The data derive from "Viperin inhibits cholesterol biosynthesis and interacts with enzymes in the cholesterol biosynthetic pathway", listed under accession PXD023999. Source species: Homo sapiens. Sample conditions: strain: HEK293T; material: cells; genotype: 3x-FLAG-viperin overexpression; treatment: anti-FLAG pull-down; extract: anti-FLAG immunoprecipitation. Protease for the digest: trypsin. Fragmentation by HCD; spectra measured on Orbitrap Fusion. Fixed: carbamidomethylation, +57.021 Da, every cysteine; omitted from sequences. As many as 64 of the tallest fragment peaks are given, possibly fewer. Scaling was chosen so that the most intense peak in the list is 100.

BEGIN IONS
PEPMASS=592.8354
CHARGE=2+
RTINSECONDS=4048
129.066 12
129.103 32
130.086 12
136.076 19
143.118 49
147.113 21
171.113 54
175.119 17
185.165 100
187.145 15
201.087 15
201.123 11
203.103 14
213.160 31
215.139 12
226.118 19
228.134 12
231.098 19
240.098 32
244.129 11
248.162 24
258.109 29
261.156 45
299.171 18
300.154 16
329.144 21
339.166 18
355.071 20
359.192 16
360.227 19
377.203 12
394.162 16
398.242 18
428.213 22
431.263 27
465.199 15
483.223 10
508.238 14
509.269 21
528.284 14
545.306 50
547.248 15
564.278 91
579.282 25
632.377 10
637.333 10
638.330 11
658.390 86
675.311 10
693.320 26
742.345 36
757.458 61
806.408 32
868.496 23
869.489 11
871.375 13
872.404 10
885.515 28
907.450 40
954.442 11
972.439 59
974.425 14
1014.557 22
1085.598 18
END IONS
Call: VAEQVLNAVNK [near certain, 99%]
Modifications: none
Formula: C51H89N15O17
Precursor neutral mass: 1183.656 Da
Order not shown by the fragments: none
Ion assignments: y1-H2O (129.103) | y1-NH3 (130.086) | a2 (143.118) | y1 (147.113) | b2 (171.113) | y2-NH3 (244.129) | y2 (261.156) | int LNA (299.171) | b3 (300.154) | int AEQ (329.144) | y3 (360.227) | int VLNA (398.242) | b4 (428.213) | y4 (431.263) | b5-H2O (509.269) | y5-NH3 (528.284) | y5 (545.306) | y6 (658.390) | y7 (757.458) | y8-NH3 (868.496) | y8 (885.515) | y9 (1014.557) | y10 (1085.598)